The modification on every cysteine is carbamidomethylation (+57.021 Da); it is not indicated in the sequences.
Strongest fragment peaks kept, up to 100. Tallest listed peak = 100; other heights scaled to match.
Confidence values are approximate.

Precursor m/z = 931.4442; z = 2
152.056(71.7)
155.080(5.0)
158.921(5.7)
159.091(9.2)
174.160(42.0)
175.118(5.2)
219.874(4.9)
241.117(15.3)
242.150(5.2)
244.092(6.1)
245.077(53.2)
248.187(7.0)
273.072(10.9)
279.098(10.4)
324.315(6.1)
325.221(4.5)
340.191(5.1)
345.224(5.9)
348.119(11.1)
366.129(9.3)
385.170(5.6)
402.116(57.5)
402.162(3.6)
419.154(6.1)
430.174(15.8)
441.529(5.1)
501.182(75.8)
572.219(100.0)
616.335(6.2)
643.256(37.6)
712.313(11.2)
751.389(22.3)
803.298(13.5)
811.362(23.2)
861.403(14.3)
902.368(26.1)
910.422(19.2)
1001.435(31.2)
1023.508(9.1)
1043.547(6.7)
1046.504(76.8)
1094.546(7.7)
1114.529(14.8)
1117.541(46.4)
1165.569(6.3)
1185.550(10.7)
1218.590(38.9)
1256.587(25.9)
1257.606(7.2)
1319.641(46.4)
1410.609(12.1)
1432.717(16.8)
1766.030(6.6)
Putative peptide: WGGELTTAGNMQAEALGR (90%)
Modified residues: none | Theoretical neutral mass: 1860.8788 Da | Mass error: -2.7 ppm | Matched intensity: 25% | Protein match: Inositol hexakisphosphate and diphosphoinositol-pentakisphosphate kinase (F46F11.1, P91309) | Position in protein: 515-532 | Precursor neutral mass: 1860.874 Da | Order not fixed by the main ion series: W1-E4, G9-Q12, A13-A15, L16-G17
Annotation: immonium W = 159.091, y1 = 175.118, internal ALG = 242.150, internal GGE = 244.092, y3 = 345.224, b4 = 430.174, y6 = 616.335, y10 = 1046.504, y11 = 1117.541, y12 = 1218.590, y13 = 1319.641, y14 = 1432.717

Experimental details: Sample origin: Caenorhabditis elegans. Cleaved with trypsin. Measurements were performed with Q Exactive as the instrument. These are deconvoluted peaks, so an ion of higher charge, the precursor included, can appear at its 1+ m/z.